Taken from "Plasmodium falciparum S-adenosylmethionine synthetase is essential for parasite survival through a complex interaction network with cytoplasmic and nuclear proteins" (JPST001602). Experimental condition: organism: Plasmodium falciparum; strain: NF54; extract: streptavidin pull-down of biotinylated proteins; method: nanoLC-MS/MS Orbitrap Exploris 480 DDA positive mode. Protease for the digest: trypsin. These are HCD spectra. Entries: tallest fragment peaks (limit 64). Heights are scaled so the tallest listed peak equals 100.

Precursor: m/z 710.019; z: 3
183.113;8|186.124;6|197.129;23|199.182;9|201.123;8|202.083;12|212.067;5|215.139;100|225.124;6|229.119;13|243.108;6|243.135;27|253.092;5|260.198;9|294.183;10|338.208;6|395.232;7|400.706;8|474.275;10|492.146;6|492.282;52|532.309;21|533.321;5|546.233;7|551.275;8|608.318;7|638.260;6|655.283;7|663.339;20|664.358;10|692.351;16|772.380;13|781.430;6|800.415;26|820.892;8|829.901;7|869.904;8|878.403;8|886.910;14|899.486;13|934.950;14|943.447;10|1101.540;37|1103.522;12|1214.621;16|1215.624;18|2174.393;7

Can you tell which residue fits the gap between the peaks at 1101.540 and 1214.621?
Observed difference: 113.081. Matching residue: leucine or isoleucine (L/I). Residue mass: 113.084.

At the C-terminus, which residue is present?
The residue is lysine (K).

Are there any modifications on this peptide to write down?
The answer is no.

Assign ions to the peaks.
215.139	a2
1101.540	y10
243.135	b2
800.415	y7
532.309	y5
663.339	y6
1215.624	y11 M+1
1214.621	y11
934.950	y17-NH3 2+
886.910	y16 2+
899.486	y8
229.119	int(LD)
772.380	y14 2+
202.083	int(NS)
943.447	y17 2+
260.198	y2
201.123	int(LS)
400.706	y7 2+
551.275	y10 2+
820.892	y15-NH3 2+
878.403	y16-NH3 2+
183.113	int(LS-H2O)
655.283	b6-NH3
243.108	int(NQ)
338.208	b3-H2O
225.124	b2-H2O

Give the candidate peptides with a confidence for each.
EILDNSNQLSDVHMSGQLK 0.99

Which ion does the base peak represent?
Peak at m/z 215.139, assigned a2: the first 2 residues (EI), charge 1+, minus CO.